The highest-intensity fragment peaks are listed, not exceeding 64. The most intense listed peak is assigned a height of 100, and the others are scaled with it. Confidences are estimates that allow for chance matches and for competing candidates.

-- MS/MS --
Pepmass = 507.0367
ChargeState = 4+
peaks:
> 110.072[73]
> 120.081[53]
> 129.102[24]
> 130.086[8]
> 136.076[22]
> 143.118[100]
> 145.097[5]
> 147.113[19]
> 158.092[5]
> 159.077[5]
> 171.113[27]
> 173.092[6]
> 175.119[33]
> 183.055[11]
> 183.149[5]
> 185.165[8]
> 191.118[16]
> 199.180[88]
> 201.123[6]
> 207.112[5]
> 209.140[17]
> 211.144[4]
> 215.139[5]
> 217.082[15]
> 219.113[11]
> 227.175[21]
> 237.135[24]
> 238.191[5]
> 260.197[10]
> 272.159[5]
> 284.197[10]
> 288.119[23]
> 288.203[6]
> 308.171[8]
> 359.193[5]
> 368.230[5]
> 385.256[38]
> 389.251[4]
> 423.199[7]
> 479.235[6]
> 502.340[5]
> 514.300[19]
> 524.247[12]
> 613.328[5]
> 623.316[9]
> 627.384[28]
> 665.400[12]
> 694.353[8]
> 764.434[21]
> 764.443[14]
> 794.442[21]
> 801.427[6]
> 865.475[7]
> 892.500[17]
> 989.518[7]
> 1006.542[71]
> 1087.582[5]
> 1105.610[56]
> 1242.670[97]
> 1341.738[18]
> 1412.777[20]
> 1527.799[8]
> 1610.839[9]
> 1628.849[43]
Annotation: 175.119 = y1, 288.203 = y2, 385.256 = y3, 514.300 = y4, 627.384 = y5, 764.443 = y6, 892.500 = y8, 1006.542 = y9, 1105.610 = y10, 1242.670 = y11, 1341.738 = y12, 1412.777 = y13, 1527.799 = y14, 1628.849 = y15, 227.175 = b2, 284.197 = b3, 158.092 = y1-NH3, 368.230 = y3-NH3, 989.518 = y9-NH3, 613.328 = y11-NH3^2, 1610.839 = y15-H2O, 199.180 = a2, 143.118 = internal LG-CO, 171.113 = internal LG, 183.149 = internal PL-CO, 209.140 = internal VH-CO, 211.144 = internal PL, 215.139 = internal IT, 217.082 = internal TD, 237.135 = internal VH, 272.159 = internal GIT, 288.119 = internal TDA, 308.171 = internal AVH, 423.199 = internal DAVH, 110.072 = imm H
Peptide candidates:
1. LLGITDAVHVNGAHLEPLR, 0.99
Mods: none | Monoisotopic mass: 2024.1167 Da | Error: +0.5 ppm | Bonds covered: 16 of 18 | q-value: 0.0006

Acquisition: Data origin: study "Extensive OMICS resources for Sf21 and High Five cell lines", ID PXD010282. The study covers Spodoptera frugiperda and Trichoplusia ni. Sample conditions: strain: Sf21; material: cells; extract: tryptic peptides, high pH reversed-phase prefractionated; method: MaxQuant Andromeda peak list, HCD FTMS. Digestion protease: trypsin. Charge deconvolution was applied to those fragments whose charge was readable.